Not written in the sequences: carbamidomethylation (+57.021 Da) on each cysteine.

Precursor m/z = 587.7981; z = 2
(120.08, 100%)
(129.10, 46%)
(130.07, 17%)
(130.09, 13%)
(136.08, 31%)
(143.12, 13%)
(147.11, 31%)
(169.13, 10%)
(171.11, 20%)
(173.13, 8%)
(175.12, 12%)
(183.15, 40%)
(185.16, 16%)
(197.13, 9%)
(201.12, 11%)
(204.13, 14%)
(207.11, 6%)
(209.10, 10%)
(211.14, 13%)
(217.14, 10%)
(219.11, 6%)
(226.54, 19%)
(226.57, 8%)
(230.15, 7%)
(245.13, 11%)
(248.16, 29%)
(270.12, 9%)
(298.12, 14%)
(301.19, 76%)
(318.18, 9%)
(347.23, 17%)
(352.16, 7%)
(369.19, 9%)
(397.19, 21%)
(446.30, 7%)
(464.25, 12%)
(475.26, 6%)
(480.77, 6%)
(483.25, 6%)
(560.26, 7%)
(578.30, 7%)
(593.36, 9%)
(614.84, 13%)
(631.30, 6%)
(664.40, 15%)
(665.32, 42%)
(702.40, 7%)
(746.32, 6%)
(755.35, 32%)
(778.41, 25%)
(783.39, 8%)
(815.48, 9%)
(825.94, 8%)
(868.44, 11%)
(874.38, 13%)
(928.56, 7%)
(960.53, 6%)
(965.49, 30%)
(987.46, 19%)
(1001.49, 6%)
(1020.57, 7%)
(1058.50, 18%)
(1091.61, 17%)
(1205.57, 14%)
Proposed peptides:
1. (-17.03)-QWVISNYPGK (almost certain)
Modifications: cyclisation to pyroglutamate on the N-terminus | Chemical formula: C56H79N13O15 | Calculated mass: 1173.5819 Da | Error: -0.2 ppm | Share of listed intensity explained: 32% | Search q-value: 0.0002 | Protein: Glycosidase (Ferpe_1425, H9UDA4) | Location: 26-35 | Residues whose order the peaks leave open: Q1-W2, S5-N6
Labelled peaks:
(120.08, 100%) = unknown
(129.10, 46%) = y1-H2O
(130.07, 17%) = unknown
(130.09, 13%) = y1-NH3
(136.08, 31%) = Imm-Y
(143.12, 13%) = unknown
(147.11, 31%) = y1
(169.13, 10%) = unknown
(171.11, 20%) = unknown
(173.13, 8%) = unknown
(175.12, 12%) = unknown
(183.15, 40%) = unknown
(185.16, 16%) = unknown
(197.13, 9%) = unknown
(201.12, 11%) = unknown
(204.13, 14%) = y2
(207.11, 6%) = unknown
(209.10, 10%) = unknown
(211.14, 13%) = unknown
(217.14, 10%) = unknown
(219.11, 6%) = unknown
(226.54, 19%) = unknown
(226.57, 8%) = unknown
(230.15, 7%) = unknown
(245.13, 11%) = unknown
(248.16, 29%) = unknown
(270.12, 9%) = a2
(298.12, 14%) = b2
(301.19, 76%) = y3
(318.18, 9%) = unknown
(347.23, 17%) = unknown
(352.16, 7%) = unknown
(369.19, 9%) = a3
(397.19, 21%) = b3
(446.30, 7%) = unknown
(464.25, 12%) = y4
(475.26, 6%) = unknown
(480.77, 6%) = unknown
(483.25, 6%) = unknown
(560.26, 7%) = unknown
(578.30, 7%) = unknown
(593.36, 9%) = unknown
(614.84, 13%) = unknown
(631.30, 6%) = unknown
(664.40, 15%) = unknown
(665.32, 42%) = y6
(702.40, 7%) = unknown
(746.32, 6%) = unknown
(755.35, 32%) = unknown
(778.41, 25%) = y7
(783.39, 8%) = unknown
(815.48, 9%) = unknown
(825.94, 8%) = unknown
(868.44, 11%) = unknown
(874.38, 13%) = unknown
(928.56, 7%) = unknown
(960.53, 6%) = unknown
(965.49, 30%) = unknown
(987.46, 19%) = unknown
(1001.49, 6%) = unknown
(1020.57, 7%) = unknown
(1058.50, 18%) = unknown
(1091.61, 17%) = unknown
(1205.57, 14%) = unknown
Probable co-eluting peptide: IGFFAHADQIAFVVTK, 3+, precursor 588.65. Ions: 171.11 is b2 | 248.16 is y2 | 318.18 is b3 | 347.23 is y3 | 446.30 is y4 | 593.36 is y5 | 664.40 is y6 | 987.46 is b9 | 1020.57 is y9 | 1091.61 is y10

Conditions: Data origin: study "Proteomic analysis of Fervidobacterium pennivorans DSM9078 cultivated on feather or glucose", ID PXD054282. The sample was sourced from Fervidobacterium pennivorans DSM 9078. Experimental condition: strain: DSM 9078; genome: CP003260. Cleavage enzyme: trypsin. The experiment used Orbitrap Exploris 480 as its mass spectrometer.